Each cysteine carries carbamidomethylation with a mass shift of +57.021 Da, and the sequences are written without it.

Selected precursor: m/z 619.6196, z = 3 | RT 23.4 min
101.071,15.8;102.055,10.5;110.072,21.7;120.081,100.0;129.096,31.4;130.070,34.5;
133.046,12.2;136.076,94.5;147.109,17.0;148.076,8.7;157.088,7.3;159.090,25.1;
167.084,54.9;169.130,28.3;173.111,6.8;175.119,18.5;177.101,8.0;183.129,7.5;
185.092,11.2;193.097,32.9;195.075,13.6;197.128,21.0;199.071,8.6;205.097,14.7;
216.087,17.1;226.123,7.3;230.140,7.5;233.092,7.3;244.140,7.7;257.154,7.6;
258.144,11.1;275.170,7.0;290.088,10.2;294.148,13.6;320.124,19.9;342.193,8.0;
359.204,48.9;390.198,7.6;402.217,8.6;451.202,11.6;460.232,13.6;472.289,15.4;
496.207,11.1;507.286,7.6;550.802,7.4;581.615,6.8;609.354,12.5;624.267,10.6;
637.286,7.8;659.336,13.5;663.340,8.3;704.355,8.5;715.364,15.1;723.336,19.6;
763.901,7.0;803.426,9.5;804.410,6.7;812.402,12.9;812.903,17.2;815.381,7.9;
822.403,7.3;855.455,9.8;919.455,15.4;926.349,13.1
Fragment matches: 275.170: y2; 390.198: y3; 704.355: y6; 451.202: b4; 637.286: b5; 926.349: b7; 258.144: y2-NH3; 815.381: y7-NH3; 101.071: immonium Q; 102.055: immonium E; 110.072: immonium H; 159.090: immonium W
Best candidate: HGQQWCEVQSQVDQK
ID confidence: very likely, 90%
Could also be: none close
PTMs: only the fixed ones
Chemical formula: C77H117N25O27S
Calculated mass: 1855.8271 Da
Intensity explained: 14%
Backbone bonds with an ion: 6 of 14

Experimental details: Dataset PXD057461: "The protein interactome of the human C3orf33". The analysed material came from Homo sapiens. The study maps the protein interaction partners of the poorly characterised human protein C3orf33. U2OS cells stably expressing C3orf33 with an N-terminal or C-terminal 3xFlag tag were used for anti-Flag affinity purification followed by mass spectrometry. Experimental condition: strain: U2OS; material: cells; genotype: stable expression of 3xFlag-tagged C3orf33; treatment: anti-Flag affinity purification; medium: DMEM high glucose with 10% FBS; extract: anti-Flag bead eluate (3xFlag peptide competition). Digest: trypsin. Acquisition instrument: Q Exactive.